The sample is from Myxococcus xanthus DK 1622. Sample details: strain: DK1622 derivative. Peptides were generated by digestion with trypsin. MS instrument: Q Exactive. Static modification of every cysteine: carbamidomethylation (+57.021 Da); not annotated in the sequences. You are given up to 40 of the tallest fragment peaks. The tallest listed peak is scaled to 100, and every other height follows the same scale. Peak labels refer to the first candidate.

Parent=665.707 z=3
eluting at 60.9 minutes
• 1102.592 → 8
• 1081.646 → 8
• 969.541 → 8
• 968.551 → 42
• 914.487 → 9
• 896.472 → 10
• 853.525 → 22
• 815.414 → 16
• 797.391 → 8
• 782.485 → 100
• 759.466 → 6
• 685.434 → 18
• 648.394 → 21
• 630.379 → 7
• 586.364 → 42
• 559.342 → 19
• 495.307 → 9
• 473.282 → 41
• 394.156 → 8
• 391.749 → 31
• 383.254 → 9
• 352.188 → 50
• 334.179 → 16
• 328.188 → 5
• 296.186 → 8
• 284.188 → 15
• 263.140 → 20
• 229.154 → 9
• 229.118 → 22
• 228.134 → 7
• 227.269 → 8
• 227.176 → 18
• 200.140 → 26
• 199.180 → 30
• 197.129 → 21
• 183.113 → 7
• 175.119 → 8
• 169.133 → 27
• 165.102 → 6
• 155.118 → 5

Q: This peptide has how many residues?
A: Peptide length = 19 residues.

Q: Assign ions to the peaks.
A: 175.119 = y1 +R | 473.282 = y4 +GLQ | 586.364 = y5 +L | 685.434 = y6 +V | 782.485 = y7 +P | 391.749 = y7^2 | 853.525 = y8 +A | 968.551 = y9 +D | 1081.646 = y10 +I | 227.176 = b2 +LL | 815.414 = b8 | 914.487 = b9 +V | 896.472 = b9-18 | 199.180 = a2 | 169.133 = internal-PV-28 | 197.129 = internal-PV | 229.118 = internal-EV | 328.188 = internal-VID

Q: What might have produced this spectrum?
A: LLTTDAAEVIDAPVLGLQR, 99%